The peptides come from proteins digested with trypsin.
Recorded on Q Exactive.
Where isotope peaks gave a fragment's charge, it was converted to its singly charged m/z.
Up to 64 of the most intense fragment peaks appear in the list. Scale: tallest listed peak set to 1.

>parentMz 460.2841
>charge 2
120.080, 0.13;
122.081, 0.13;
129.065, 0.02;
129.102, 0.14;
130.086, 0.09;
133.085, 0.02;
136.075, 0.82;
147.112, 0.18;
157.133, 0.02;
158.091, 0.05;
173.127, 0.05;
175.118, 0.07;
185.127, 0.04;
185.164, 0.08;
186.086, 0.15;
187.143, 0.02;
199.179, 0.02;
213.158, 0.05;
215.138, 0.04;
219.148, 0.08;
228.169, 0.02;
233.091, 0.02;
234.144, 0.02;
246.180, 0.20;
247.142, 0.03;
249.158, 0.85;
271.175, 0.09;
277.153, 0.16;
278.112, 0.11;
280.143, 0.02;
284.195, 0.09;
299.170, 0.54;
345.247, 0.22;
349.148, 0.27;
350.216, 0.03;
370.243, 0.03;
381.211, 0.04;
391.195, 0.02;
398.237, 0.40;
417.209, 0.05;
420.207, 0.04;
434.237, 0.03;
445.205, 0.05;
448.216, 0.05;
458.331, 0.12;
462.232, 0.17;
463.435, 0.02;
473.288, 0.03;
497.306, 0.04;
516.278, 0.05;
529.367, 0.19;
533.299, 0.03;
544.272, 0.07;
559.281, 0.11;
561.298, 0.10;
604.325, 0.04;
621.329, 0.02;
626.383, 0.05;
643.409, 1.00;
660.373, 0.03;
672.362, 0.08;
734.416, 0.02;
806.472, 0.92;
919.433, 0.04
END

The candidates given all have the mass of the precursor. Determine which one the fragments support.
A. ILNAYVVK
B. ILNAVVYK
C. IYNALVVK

Option: C; peptide: IYNALVVK. The matched b and y ions number 4 for A, 2 for B and 10 for C.

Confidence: almost certain
Fragment annotation: 643.409 [y6+], 806.472 [y7+], 249.158 [a2+], 136.075 [Imm-Y], 299.170 [int(NAL)], 398.237 [int(NALV)], 349.148 [int(YNA)], 345.247 [y3+], 246.180 [y2+], 529.367 [y5+], 147.112 [y1+], 462.232 [b4+], 277.153 [b2+], 186.086 [int(NA)], 129.102 [y1-H2O+], 458.331 [y4+], 278.112 [int(YN)], 130.086 [y1-NH3+], 284.195 [int(ALV)], 185.164 [int(LV-CO)], 626.383 [y6-NH3+], 213.158 [int(LV)], 445.205 [b4-NH3+], 158.091 [int(NA-CO)], 185.127 [int(AL)], 434.237 [a4+], 228.169 [y2-H2O+], 391.195 [b3+], 157.133 [int(AL-CO)]